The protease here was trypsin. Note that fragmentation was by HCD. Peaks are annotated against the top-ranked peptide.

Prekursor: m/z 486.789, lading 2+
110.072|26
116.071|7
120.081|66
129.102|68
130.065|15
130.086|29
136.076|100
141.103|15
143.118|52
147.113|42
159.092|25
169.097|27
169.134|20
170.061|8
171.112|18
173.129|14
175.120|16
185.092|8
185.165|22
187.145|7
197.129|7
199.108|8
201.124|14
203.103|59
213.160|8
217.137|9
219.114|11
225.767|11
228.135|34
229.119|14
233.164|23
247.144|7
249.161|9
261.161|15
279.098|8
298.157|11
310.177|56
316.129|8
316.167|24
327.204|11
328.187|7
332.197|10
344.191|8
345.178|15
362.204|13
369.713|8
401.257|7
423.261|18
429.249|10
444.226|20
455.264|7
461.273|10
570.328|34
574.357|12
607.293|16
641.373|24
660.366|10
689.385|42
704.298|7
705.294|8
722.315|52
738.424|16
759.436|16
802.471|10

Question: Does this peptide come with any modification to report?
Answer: None to report.

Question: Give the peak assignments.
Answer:
- 147.113: y1+ +K
- 362.204: y3+ +QS
- 461.273: y4+ +V
- 574.357: y5+ +L
- 689.385: y6+ +D
- 802.471: y7+ +I
- 171.112: b2+ +GL
- 129.102: y1-H2O+
- 130.086: y1-NH3+
- 344.191: y3-H2O+
- 345.178: y3-NH3+
- 143.118: a2+

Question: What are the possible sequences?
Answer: {"GLIDLVQSK": "confident"}

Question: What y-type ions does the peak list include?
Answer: y1, y3, y4, y5, y6 and y7.